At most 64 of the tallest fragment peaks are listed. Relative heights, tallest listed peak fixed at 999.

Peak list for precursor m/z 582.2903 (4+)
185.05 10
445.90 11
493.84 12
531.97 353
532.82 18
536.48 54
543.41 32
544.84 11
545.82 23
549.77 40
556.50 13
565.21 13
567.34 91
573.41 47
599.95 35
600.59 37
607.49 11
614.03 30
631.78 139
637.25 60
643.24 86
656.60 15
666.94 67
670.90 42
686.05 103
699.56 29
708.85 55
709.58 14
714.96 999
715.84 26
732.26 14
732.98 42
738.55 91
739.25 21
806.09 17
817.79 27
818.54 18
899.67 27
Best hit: LASGAEYGLEHIVSSNLGDHTR (99%)
Modifications: none
Chemical formula: C99H156N30O35
Monoisotopic mass: 2325.1349 Da
Share of listed intensity explained: 22%
Backbone bonds with an ion: 8 of 21
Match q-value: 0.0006
Neutral mass: 2325.132 Da
Stretches of unproven order: A2-S3, E6-Y7, G8-L9, E10-I12, S14-R22
Fragment ions:
686.05: y19+++
738.55: y21+++
567.34: y5-H2O
643.24: y17+++
666.94: y18+++
732.98: y13++
670.90: b13++
543.41: y10++
817.79: y15++
545.82: y15+++

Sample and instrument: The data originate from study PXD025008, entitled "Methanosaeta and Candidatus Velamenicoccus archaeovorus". Conditions of this sample: run type: fraction series; organism: Methanosaeta and Candidatus Velamenicoccus archaeovorus (enrichment culture); material: cells; medium: methanogenic medium with limonene as carbon source; extract: 10 000 S pellet (10kS cells); fraction: gel slice 04. Digested with trypsin. Setup: LTQ Orbitrap Velos, CID. The fragment scans are low resolution (about ±0.5 m/z).